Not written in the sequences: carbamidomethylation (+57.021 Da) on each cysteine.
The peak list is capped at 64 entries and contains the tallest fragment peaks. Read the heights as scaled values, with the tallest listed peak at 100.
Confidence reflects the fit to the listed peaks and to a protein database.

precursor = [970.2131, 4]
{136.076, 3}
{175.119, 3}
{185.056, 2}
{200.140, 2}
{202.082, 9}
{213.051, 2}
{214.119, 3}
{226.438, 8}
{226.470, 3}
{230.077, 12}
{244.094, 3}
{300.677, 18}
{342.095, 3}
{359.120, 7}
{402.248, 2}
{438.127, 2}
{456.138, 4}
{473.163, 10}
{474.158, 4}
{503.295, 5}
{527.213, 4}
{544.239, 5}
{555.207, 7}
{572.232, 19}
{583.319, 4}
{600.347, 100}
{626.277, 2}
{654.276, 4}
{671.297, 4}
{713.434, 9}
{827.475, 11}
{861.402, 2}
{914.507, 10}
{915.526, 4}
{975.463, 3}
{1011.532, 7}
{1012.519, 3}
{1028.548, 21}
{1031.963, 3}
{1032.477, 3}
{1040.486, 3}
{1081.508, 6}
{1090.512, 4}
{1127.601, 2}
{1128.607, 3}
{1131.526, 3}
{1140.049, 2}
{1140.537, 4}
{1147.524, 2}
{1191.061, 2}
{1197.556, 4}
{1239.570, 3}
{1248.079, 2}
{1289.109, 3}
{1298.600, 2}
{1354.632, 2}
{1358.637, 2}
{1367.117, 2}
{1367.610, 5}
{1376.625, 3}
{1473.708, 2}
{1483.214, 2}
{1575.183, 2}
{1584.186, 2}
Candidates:
1. DNENVVN[Deamidated]EYSSELEKHQLYIDETVNSNIPTNLR - toss-up, 50%
2. DNENVVNEYSSELEKHQ[Deamidated]LYIDETVNSNIPTNLR - long shot, 15%
3. DNENVVNEYSSELEKHQLYIDETVN[Deamidated]SNIPTNLR - long shot, 10%
4. anything else - long shot, 25%
Positional isomers that this scan does not fully resolve.
Ions assigned for the leading candidate: immonium Y = 136.08, y1 = 175.12, a2 = 202.08, b2-NH3 = 213.05, NV internal = 214.12, b2 = 230.08, NE internal = 244.09, y5++ = 300.68, b3-NH3 = 342.10, b3 = 359.12, y3 = 402.25, b4-NH3 = 456.14, b4 = 473.16, y4 = 503.30, a5 = 544.24, b5-NH3 = 555.21, b5 = 572.23, y5-NH3 = 583.32, y5 = 600.35, b6-NH3 = 654.28, b6 = 671.30, y6 = 713.43, y7 = 827.48, y8 = 914.51, y9-NH3 = 1011.53, y9 = 1028.55, b31+++ = 1197.56, b23-H2O++ = 1367.12, b23-NH3++ = 1367.61

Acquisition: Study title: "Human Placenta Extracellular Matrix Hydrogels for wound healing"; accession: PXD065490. Sample origin: Homo sapiens. Cleaved with trypsin. Run on Orbitrap Exploris 480.